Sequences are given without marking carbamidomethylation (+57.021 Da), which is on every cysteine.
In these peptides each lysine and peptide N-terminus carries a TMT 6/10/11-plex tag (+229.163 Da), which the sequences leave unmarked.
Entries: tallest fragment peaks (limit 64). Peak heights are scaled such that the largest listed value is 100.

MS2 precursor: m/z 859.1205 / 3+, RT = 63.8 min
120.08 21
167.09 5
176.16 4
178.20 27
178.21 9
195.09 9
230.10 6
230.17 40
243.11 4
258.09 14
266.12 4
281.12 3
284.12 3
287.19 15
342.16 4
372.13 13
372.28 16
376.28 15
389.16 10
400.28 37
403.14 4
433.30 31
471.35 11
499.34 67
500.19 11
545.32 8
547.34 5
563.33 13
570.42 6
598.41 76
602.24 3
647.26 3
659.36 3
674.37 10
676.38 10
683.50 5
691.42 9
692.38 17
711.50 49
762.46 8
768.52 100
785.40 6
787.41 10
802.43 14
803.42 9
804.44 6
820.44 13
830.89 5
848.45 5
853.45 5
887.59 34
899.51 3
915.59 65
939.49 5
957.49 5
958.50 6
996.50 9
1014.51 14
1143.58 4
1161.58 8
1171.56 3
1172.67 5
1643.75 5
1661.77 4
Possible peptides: not identified
Neutral mass: 2574.340 Da

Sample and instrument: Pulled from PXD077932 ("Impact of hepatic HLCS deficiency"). Organism(s): Mus musculus. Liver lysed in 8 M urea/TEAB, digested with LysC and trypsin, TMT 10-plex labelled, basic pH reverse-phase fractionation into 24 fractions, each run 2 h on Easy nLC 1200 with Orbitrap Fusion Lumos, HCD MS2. Experimental condition: run type: fraction series; material: liver; genotype: Hlcs floxed; time: 24 h fasted; tmt mix: eGFP-injected control and iCre-injected Hlcs liver knockout; fraction: 12. Protease used: trypsin. Precursors were fragmented using HCD; instrument: Orbitrap Fusion Lumos.